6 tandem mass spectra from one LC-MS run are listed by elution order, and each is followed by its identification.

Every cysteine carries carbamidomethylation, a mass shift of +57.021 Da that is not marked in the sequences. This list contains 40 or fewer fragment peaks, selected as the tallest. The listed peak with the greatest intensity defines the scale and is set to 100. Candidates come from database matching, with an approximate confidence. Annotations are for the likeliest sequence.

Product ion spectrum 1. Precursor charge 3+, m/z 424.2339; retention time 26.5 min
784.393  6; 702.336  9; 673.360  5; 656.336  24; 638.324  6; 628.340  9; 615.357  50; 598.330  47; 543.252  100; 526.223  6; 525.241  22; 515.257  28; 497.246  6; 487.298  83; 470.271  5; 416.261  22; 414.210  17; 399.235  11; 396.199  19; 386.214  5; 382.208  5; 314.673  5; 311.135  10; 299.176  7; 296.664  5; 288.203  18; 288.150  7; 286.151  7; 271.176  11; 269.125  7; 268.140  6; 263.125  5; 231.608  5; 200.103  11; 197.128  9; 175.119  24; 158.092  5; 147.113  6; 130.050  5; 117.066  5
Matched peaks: 175.119 [y(1)], 288.203 [y(2)], 416.261 [y(3)], 487.298 [y(4)], 615.357 [y(5)], 286.151 [b(2)], 414.210 [b(3)], 543.252 [b(4)], 656.336 [b(5)], 784.393 [b(6)], 158.092 [y(1)-NH3], 271.176 [y(2)-NH3], 399.235 [y(3)-NH3], 470.271 [y(4)-NH3], 598.330 [y(5)-NH3], 268.140 [b(2)-H2O], 269.125 [b(2)-NH3], 396.199 [b(3)-H2O], 525.241 [b(4)-H2O], 526.223 [b(4)-NH3], 263.125 [b(4)-H2O++], 638.324 [b(5)-H2O], 386.214 [a(3)], 515.257 [a(4)], 628.340 [a(5)], 200.103 [int QA]
First choice: ERQELQAQIR
Assignment confidence: very high, 99%

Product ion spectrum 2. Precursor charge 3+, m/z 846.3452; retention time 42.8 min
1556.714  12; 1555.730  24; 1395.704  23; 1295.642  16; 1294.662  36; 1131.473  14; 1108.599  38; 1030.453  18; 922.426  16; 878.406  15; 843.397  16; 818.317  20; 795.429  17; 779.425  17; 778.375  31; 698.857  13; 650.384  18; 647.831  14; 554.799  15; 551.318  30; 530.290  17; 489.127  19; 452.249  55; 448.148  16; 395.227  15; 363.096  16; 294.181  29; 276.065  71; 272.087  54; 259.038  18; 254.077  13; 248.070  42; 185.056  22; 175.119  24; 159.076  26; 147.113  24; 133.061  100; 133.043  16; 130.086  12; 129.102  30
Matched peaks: 147.113 [y(1)], 294.181 [y(2)], 395.227 [y(3)], 452.249 [y(4)], 551.318 [y(5)], 650.384 [y(6)], 779.425 [y(7)], 1108.599 [y(11)], 554.799 [y(11)++], 1294.662 [y(13)], 647.831 [y(13)++], 1395.704 [y(14)], 1555.730 [y(15)], 778.375 [y(15)++], 878.406 [y(17)++], 1030.453 [y(20)++], 1131.473 [y(22)++], 276.065 [b(2)], 363.096 [b(3)], 129.102 [y(1)-H2O], 130.086 [y(1)-NH3], 248.070 [a(2)], 159.076 [int SA], 448.148 [int CSAE], 133.043 [imm C(cam)]
First choice: DCSN(+0.98)GCSAECTGEGGSKEVVGTFK
Assignment confidence: very high, 99%

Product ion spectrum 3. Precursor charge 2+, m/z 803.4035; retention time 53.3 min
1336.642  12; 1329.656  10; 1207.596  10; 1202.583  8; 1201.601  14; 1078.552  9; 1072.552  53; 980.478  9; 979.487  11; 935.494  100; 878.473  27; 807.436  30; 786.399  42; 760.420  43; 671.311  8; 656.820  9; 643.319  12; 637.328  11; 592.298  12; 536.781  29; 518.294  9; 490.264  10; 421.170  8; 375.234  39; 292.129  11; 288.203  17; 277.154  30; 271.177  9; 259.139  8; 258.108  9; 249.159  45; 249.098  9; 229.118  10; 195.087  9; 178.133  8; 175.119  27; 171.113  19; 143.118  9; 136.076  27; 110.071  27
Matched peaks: 175.119 [y(1)], 375.234 [y(3)], 490.264 [y(4)], 637.328 [y(5)], 807.436 [y(7)], 878.473 [y(8)], 935.494 [y(9)], 1072.552 [y(10)], 536.781 [y(10)++], 1201.601 [y(11)], 1329.656 [y(12)], 277.154 [b(2)], 671.311 [b(5)], 592.298 [y(11)-H2O++], 656.820 [b(12)-H2O++], 249.159 [a(2)], 643.319 [a(5)], 143.118 [int GL-CO], 171.113 [int GL], 195.087 [int HG], 258.108 [int QQ(+0.98)], 292.129 [int YQ], 421.170 [int YQQ(+0.98)], 110.071 [imm H], 136.076 [imm Y]
First choice: LYQQ(+0.98)HGAGLFDVTR
Assignment confidence: high, 95%

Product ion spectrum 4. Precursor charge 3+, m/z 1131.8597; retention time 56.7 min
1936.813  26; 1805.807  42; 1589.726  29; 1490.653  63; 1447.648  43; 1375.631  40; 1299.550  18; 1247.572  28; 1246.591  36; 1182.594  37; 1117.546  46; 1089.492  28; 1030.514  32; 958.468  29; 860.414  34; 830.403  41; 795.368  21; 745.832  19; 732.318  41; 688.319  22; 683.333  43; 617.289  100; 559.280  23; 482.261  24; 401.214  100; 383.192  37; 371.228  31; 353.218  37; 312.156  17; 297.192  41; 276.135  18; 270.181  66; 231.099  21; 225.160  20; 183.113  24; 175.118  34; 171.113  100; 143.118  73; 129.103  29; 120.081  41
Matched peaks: 175.118 [y(1)], 401.214 [y(3)], 617.289 [y(5)], 732.318 [y(6)], 860.414 [y(7)], 1030.514 [y(9)], 1117.546 [y(10)], 559.280 [y(10)++], 1246.591 [y(11)], 1375.631 [y(12)], 688.319 [y(12)++], 1490.653 [y(13)], 745.832 [y(13)++], 1589.726 [y(14)], 795.368 [y(14)++], 1805.807 [y(16)], 1299.550 [y(23)++], 1447.648 [y(26)++], 171.113 [b(2)], 270.181 [b(3)], 371.228 [b(4)], 1182.594 [b(12)], 353.218 [b(4)-H2O], 482.261 [b(5)-H2O], 143.118 [a(2)], 231.099 [int TE], 276.135 [int FQ], 297.192 [int PAK], 120.081 [imm F]
First choice: AVVTEPAKGEEAFQMSEVDEESGLKDSEPER
Assignment confidence: very high, 99%

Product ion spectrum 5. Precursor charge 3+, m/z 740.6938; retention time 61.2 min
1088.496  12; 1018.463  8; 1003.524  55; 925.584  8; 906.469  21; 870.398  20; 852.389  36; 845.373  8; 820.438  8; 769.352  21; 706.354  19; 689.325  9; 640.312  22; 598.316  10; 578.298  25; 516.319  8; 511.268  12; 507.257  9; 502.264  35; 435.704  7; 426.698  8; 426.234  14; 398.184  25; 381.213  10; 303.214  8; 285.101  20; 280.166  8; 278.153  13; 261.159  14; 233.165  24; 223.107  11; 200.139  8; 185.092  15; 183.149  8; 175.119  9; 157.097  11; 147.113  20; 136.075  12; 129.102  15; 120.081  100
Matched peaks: 147.113 [y(1)], 278.153 [y(2)], 507.257 [y(4)], 578.298 [y(5)], 706.354 [y(6)], 906.469 [y(8)], 1003.524 [y(9)], 502.264 [y(9)++], 285.101 [b(2)], 398.184 [b(3)], 511.268 [b(4)], 640.312 [b(5)], 769.352 [b(6)], 870.398 [b(7)], 435.704 [b(7)++], 1088.496 [b(9)], 129.102 [y(1)-H2O], 689.325 [y(6)-NH3], 852.389 [b(7)-H2O], 426.698 [b(7)-H2O++], 157.097 [int PS-CO], 185.092 [int PS], 426.234 [int PSLQ], 598.316 [int PSLQAT], 120.081 [imm F]
First choice: M(+15.99)HILEETFAEPSLQATQMK
Assignment confidence: very high, 99%

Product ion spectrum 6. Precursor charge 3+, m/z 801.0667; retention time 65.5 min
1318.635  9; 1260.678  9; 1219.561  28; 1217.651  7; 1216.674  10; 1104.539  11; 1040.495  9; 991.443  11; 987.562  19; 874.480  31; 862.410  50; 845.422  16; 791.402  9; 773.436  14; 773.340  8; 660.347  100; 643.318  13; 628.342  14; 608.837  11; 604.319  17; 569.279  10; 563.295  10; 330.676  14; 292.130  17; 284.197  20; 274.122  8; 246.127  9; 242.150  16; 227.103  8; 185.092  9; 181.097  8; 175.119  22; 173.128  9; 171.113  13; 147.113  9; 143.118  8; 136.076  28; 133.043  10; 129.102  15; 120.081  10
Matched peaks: 175.119 [y(1)], 563.295 [y(4)], 660.347 [y(5)], 330.676 [y(5)++], 773.436 [y(6)], 874.480 [y(7)], 987.562 [y(8)], 1260.678 [y(10)], 643.318 [y(5)-NH3], 185.092 [b(3)-H2O++], 143.118 [int VA-CO], 171.113 [int VA], 246.127 [int CI-CO], 274.122 [int CI], 292.130 [int YQ], 133.043 [imm C(cam)], 136.076 [imm Y]
First choice: EKESPDGNNVACILTLPPYQR
Assignment confidence: high, 90%

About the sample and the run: The specimen is from Homo sapiens. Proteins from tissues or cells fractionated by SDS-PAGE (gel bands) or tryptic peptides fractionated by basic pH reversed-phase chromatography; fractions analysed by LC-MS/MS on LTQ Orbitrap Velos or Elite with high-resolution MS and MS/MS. Recorded for this sample: clinical group: histologically normal; time: adult; material: testis; extract: basic reversed-phase peptide fractionation; method: basic reversed-phase fractionation, LTQ Orbitrap Elite; fraction: 17. Enzyme used for proteolysis: trypsin. The spectra were recorded with HCD fragmentation.